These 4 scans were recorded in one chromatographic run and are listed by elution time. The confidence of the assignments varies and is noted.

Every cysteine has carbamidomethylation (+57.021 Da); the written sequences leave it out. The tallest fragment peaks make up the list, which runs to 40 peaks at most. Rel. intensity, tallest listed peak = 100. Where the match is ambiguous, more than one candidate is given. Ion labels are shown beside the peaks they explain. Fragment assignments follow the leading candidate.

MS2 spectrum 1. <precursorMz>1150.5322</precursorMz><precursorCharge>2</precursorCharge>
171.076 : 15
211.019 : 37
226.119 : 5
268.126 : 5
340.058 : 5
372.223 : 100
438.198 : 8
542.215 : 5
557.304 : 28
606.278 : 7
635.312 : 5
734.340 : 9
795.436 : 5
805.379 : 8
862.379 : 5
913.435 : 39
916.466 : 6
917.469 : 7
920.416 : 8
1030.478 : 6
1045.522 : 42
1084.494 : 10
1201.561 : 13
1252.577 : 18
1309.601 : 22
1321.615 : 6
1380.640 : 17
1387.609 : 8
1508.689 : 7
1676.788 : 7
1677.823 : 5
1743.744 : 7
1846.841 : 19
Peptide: unidentified
Measured neutral mass: 2299.050 Da

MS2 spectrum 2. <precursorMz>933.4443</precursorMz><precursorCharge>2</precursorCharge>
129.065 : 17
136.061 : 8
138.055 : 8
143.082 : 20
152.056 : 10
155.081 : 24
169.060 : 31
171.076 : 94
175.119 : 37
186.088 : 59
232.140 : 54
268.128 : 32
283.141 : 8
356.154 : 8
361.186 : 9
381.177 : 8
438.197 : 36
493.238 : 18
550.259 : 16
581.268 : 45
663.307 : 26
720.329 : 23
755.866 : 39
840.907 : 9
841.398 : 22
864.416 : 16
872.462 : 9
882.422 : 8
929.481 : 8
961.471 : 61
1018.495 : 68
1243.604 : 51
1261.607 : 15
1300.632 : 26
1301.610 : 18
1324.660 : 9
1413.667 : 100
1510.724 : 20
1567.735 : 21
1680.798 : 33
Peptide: unidentified
Measured neutral mass: 1864.874 Da

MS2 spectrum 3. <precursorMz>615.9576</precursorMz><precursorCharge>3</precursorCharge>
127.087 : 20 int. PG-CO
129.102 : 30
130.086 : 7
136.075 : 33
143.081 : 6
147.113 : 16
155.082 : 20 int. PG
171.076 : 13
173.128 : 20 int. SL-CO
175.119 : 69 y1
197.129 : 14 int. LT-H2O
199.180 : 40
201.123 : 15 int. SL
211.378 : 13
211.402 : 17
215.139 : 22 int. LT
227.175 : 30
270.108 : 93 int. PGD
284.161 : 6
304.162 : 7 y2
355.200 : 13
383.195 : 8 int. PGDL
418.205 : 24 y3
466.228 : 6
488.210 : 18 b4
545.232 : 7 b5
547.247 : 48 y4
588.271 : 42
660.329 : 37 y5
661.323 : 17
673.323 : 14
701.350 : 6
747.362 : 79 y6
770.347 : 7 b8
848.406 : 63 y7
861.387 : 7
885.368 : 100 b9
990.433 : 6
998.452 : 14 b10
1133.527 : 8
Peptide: RESDGAPGDLTSLENER
Chance of being right: 0.99
Mass error: +0.5 ppm; Measured neutral mass: 1844.851 Da; Order not fixed by the main ion series: R1-D4, A6-G8

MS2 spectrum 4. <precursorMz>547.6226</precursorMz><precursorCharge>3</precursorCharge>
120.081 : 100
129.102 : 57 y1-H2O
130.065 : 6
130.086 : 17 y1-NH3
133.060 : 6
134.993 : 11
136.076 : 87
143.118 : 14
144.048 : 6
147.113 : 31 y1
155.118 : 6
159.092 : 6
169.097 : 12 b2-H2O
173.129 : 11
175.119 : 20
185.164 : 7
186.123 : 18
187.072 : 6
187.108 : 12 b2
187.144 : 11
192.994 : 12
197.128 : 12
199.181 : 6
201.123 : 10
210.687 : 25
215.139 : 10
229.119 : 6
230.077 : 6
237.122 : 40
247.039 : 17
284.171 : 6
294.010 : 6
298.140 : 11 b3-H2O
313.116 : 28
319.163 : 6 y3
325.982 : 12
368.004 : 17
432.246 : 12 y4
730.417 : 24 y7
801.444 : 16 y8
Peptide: VSEGGPAEIAGLQIGDK
Chance of being right: 0.90
Mass error: +2.6 ppm; Measured neutral mass: 1639.846 Da; Order not fixed by the main ion series: V1-S2, E3-I9, G11-Q13, G15-D16

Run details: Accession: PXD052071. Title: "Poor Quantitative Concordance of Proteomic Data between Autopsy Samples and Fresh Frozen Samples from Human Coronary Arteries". Organism(s): Homo sapiens. Recorded for this sample: material: left anterior descending coronary artery, proximal segment. The proteins had been digested by trypsin. MS instrument: Q Exactive HF | fragmentation: HCD.